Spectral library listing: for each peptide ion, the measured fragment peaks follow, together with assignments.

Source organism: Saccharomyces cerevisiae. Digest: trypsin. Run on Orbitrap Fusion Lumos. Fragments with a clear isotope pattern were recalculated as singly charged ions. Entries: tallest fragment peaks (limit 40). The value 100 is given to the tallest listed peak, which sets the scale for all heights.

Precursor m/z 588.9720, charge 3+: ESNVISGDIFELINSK
	186.124 (15%)
	197.129 (14%)
	201.123 (17%) (int IS)
	217.133 (14%)
	228.134 (23%) (int IN)
	229.118 (26%) (int DI)
	234.145 (19%) (y2)
	244.093 (22%)
	249.124 (17%) (int FE-CO)
	260.089 (18%) (int SGD)
	262.119 (20%)
	277.119 (25%) (int FE)
	282.145 (15%)
	282.183 (18%)
	313.115 (21%) (b3-H2O)
	331.126 (24%) (b3)
	342.203 (17%)
	348.189 (36%) (y3)
	375.204 (22%)
	384.188 (20%)
	430.193 (23%) (b4)
	454.228 (19%)
	461.273 (46%) (y4)
	473.284 (15%)
	476.214 (18%)
	543.277 (39%) (b5)
	567.614 (16%)
	574.357 (67%) (y5)
	611.253 (20%)
	612.336 (14%)
	665.587 (16%)
	685.391 (19%) (y6-H2O)
	687.346 (17%)
	703.400 (100%) (y6)
	802.359 (22%) (b8)
	829.490 (18%)
	850.469 (81%) (y7)
	1005.307 (18%)
	1390.175 (14%)
	1521.005 (15%)
Assignment confidence: 0.99